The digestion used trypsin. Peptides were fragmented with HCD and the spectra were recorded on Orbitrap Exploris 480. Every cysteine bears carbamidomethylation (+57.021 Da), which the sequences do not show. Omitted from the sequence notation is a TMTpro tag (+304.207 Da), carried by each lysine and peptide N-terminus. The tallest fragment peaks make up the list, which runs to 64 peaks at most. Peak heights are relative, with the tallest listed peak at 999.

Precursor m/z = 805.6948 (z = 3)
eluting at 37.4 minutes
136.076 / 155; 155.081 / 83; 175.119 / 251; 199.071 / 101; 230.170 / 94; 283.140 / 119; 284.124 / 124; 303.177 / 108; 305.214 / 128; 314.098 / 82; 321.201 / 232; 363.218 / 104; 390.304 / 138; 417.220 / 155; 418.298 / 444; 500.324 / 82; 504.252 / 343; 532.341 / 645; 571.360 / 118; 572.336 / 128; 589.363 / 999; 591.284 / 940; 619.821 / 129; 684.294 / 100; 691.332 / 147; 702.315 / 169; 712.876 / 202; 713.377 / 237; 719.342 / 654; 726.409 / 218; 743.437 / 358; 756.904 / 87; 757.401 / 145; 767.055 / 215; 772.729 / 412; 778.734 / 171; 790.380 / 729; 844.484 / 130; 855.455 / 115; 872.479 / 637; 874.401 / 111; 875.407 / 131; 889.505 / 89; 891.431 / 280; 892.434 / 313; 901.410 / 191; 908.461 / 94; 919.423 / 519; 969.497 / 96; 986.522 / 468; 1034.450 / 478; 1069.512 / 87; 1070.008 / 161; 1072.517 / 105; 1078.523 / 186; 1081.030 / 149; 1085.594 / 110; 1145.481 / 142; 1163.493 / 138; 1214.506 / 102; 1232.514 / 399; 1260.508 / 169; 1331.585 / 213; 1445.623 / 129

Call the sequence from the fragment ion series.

The precursor, m/z 805.6948 with charge state 3+, has neutral mass 2414.063 Da.

y ions in order from the C-terminus, measured from water plus a proton (19.018):
y1 175.119: +156.101 = R
y2 303.177: +128.058 = Q
y3 417.220: +114.043 = N
y4 504.252: +87.032 = S
y5 591.284: +87.032 = S
y6 719.342: +128.058 = Q
y7 790.380: +71.038 = A
y8 919.423: +129.043 = E
y9 1034.450: +115.027 = D
y10 1163.493: +129.043 = E
From: last y ion; to: whole peptide (MH+); difference: 1251.58 = a gap, not read here

The b ions, taken from the N-terminus, build up from a proton (1.007):
b1 418.298: +417.291 = L/I with the terminal +304.21
b2 532.341: +114.043 = N
b3 589.363: +57.022 = G
b5 743.437: +154.074 = a gap that fits G + P (order open)
b6 872.479: +129.042 = E
b7 986.522: +114.043 = N
b8 1085.594: +99.072 = V

Joining the ladders at b 1085.594 and y 1163.493: 166.99 = S(+79.97)

Together the steps give LNG<154.074>ENVS(+79.97)EDEAQSSNQR, with each open stretch written as its mass. Read L as L or I.

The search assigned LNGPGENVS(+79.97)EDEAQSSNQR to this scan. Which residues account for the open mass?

The gap of 154.074 is PG, calculated 154.074.
Its calculated mass is 2414.067 Da, and the precursor gives 2414.063.

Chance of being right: 0.99
Fragment assignments: int GP = 155.081 | y1 = 175.119 | int PGE = 284.124 | y2 = 303.177 | intact tag = 305.214 | a1 = 390.304 | y3 = 417.220 | b1 = 418.298 | y4 = 504.252 | b2 = 532.341 | b3-NH3 = 572.336 | b3 = 589.363 | y5 = 591.284 | y6-NH3 = 702.315 | y6 = 719.342 | b5-NH3 = 726.409 | b5 = 743.437 | y7 = 790.380 | a6 = 844.484 | b6-NH3 = 855.455 | b6 = 872.479 | y8-H2O = 901.410 | y8 = 919.423 | b7-NH3 = 969.497 | b7 = 986.522 | y9 = 1034.450 | b8 = 1085.594 | y10-H2O = 1145.481 | y10 = 1163.493 | y11-H3PO4 = 1232.514 | y12-H3PO4 = 1331.585 | y13-H3PO4 = 1445.623